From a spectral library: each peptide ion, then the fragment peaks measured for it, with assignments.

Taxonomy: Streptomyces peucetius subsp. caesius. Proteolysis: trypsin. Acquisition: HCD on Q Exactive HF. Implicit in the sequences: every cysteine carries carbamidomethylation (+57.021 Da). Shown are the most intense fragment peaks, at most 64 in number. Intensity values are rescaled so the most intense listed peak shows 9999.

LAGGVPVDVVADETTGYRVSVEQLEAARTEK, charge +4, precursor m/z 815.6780
228.134 / 1344,
235.107 / 837,
239.175 / 1544,
240.134 / 1070,
242.151 / 1120 "b3",
257.161 / 4514,
261.158 / 1434,
271.177 / 1297 "a4",
282.181 / 1045,
285.156 / 5615 "AGGV internal",
299.172 / 3828 "b4",
312.156 / 9999 "PVD internal",
314.170 / 1240 "VDV internal",
326.171 / 1374,
327.205 / 1337,
332.197 / 1549,
337.187 / 1470,
353.219 / 2091 "GVPV internal",
365.179 / 936,
370.245 / 6362 "a5",
383.231 / 4096,
398.241 / 2578 "b5",
409.209 / 721,
411.224 / 7167 "VPVD internal",
482.293 / 779,
510.294 / 2059 "PVDVV internal",
531.275 / 845,
538.244 / 770,
581.333 / 881 "PVDVVA internal",
631.285 / 915,
663.781 / 1134,
675.379 / 1202 "y6",
708.872 / 2273,
763.398 / 889,
804.423 / 1128 "y7",
817.430 / 1849,
862.398 / 865,
917.509 / 862 "y8",
918.484 / 1104 "y16++",
949.492 / 1216,
954.823 / 1955 "y26+++",
962.473 / 781,
969.016 / 735 "y17++",
969.508 / 1003,
979.484 / 925,
1019.524 / 944,
1020.028 / 1662,
1056.524 / 2303,
1057.525 / 3894,
1084.052 / 1997 "y19++",
1135.563 / 1789,
1141.571 / 2182 "y20++",
1143.048 / 715,
1163.081 / 769 "b23-H2O++",
1168.576 / 933 "y21-NH3++",
1177.096 / 4440 "y21++",
1177.586 / 7099,
1226.623 / 4140 "y22++",
1232.627 / 1982,
1248.639 / 754,
1276.156 / 1317 "y23++",
1333.663 / 3789 "y24++",
1383.211 / 773 "y25++",
1432.223 / 1241
Confidence: 99%

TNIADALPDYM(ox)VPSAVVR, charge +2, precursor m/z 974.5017
155.081 / 726,
157.135 / 503,
171.112 / 875 "AV internal",
175.119 / 1791 "y1",
201.122 / 523,
213.087 / 960 "PD internal",
216.098 / 4396 "b2",
226.118 / 1083,
258.107 / 876 "ADA internal",
272.170 / 501,
284.161 / 617 "VPS internal",
299.174 / 588 "NIA internal",
301.521 / 1858,
311.174 / 494 "b3-H2O",
329.142 / 523,
329.184 / 1923 "b3",
355.197 / 785 "VPSA internal",
371.196 / 668 "IADA internal",
382.210 / 544 "b4-H2O",
383.194 / 723 "b4-NH3",
400.218 / 713 "b4",
473.272 / 2121,
480.209 / 944,
497.235 / 1319 "b5-H2O",
498.221 / 534 "b5-NH3",
515.252 / 573 "b5",
568.272 / 810 "b6-H2O",
569.257 / 1448 "b6-NH3",
586.280 / 1756 "b6",
628.383 / 2326 "y6",
671.411 / 472,
682.348 / 860 "b7-NH3",
758.383 / 1126,
804.411 / 513,
941.518 / 550,
942.515 / 745,
946.499 / 993,
958.446 / 541,
966.535 / 656,
976.473 / 1366,
1032.482 / 645,
1037.543 / 1861 "y9",
1038.566 / 1004,
1098.477 / 601,
1185.625 / 9516 "y11-CH4SO",
1249.625 / 9999 "y11",
1253.678 / 554,
1298.699 / 1383,
1299.672 / 562,
1345.656 / 525 "y12-NH3",
1362.689 / 1417 "y12",
1363.670 / 862,
1369.730 / 667,
1484.792 / 773,
1941.817 / 653
Confidence: 99%

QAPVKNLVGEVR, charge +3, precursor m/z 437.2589
101.072 / 2138 "a1",
102.055 / 1833 "imm. E",
104.053 / 2325,
110.072 / 1605,
112.087 / 1110 "imm. R-NH3",
115.087 / 862,
120.081 / 3086,
127.087 / 1089,
129.102 / 9999,
130.086 / 2103,
131.082 / 3613,
141.066 / 886,
143.118 / 2339,
147.113 / 2160,
154.097 / 2917,
155.082 / 3562,
158.093 / 1393 "y1-NH3",
159.077 / 1786,
159.092 / 1562,
169.134 / 3193,
171.114 / 931,
172.108 / 2481 "a2",
173.129 / 956,
175.119 / 8236 "y1",
182.093 / 2365 "b2-H2O",
185.129 / 1186,
185.165 / 1439,
187.071 / 1730,
197.129 / 1582,
200.140 / 1481,
216.136 / 856,
234.145 / 2712,
257.161 / 935 "y2-NH3",
268.140 / 882,
274.187 / 6093 "y2",
286.146 / 1090,
302.099 / 929,
302.166 / 997,
312.216 / 1064,
322.188 / 938,
325.225 / 1322 "PVK internal",
404.252 / 1651,
428.258 / 1483,
433.745 / 2115,
457.775 / 1002 "y8++",
460.251 / 8183 "y4",
474.267 / 1828,
476.286 / 1087,
491.260 / 1203,
515.280 / 1017,
516.261 / 2376,
534.268 / 2389,
559.320 / 4104 "y5",
573.336 / 1278,
576.316 / 2018,
589.368 / 1022,
621.336 / 1182 "b6-NH3",
643.413 / 1982,
646.364 / 856,
648.319 / 1754,
672.405 / 1492 "y6",
761.400 / 917,
786.445 / 2106 "y7",
914.538 / 1164 "y8"
Confidence: 99%